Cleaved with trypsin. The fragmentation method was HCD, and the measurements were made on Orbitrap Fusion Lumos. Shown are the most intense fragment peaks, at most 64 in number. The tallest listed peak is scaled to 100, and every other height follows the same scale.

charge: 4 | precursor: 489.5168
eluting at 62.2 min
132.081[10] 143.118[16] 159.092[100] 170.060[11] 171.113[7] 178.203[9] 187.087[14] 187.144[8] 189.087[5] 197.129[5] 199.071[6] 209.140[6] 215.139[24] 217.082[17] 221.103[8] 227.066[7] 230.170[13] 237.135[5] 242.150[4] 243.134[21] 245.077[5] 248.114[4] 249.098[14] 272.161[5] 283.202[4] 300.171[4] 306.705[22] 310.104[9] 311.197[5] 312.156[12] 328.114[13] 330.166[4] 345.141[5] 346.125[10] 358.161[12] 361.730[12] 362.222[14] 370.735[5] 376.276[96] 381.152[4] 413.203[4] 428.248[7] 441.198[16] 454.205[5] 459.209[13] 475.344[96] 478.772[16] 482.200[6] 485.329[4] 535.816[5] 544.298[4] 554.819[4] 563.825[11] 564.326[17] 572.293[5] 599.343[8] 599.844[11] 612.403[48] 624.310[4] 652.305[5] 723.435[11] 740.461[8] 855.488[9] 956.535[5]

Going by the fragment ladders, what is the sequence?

Precursor record: m/z 489.5168 | charge 4+ | neutral mass 1954.038 Da.

y ions read from the C-terminal end; the starting point is water plus a proton (19.018):
y1 376.276: +357.258 = K(+229.16)
y2 475.344: +99.068 = V
y3 612.403: +137.059 = H
y4 740.461: +128.058 = Q
y5 855.488: +115.027 = D
y6 956.535: +101.047 = T
MH+ exceeds the last y ion by 998.51, corresponding to a gap of unknown composition

b series | from N-terminus | start H+ (1.007):
b2 243.134: +242.127 = possibly E + L/I (order not shown)
b3 358.161: +115.027 = D
b4 459.209: +101.048 = T
b5 572.293: +113.084 = L/I

b 572.293 plus y 956.535 differs from the neutral mass plus two protons by 427.22 = a gap of unknown composition

That gives [gap 242.127]DTL[gap 427.22]TDQHVK[+229.1629]; these steps do not settle the rest. L = Leu or Ile.

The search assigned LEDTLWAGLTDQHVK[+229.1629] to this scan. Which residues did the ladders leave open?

LE accounts for the 242.127 gap (calc. 242.127).
WAGL accounts for the 427.22 gap (calc. 427.222).
Whole peptide: calculated 1954.036 Da, measured 1954.038.

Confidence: 99%
Annotation:
mz,ion
376.276,y1+
475.344,y2+
612.403,y3+
306.705,y3++
740.461,y4+
370.735,y4++
855.488,y5+
428.248,y5++
956.535,y6+
478.772,y6++
563.825,y8++
599.343,y9++
243.134,b2+
358.161,b3+
459.209,b4+
572.293,b5+
723.435,y4-NH3+
362.222,y4-NH3++
554.819,y8-H2O++
441.198,b4-H2O+
215.139,a2+
330.166,a3+
544.298,a5+
143.118,internal GL-CO
171.113,internal GL
189.087,internal DT-CO
199.071,internal DT-H2O
209.140,internal HV-CO
217.082,internal DT
227.066,internal ED-H2O
237.135,internal HV
242.150,internal AGL
245.077,internal ED
272.161,internal GLT
300.171,internal LW
328.114,internal EDT-H2O
345.141,internal TDQ
346.125,internal EDT
381.152,internal DQH
482.200,internal TDQH
159.092,imm(W)
230.170,cleaved tag
599.844,y9++ isotope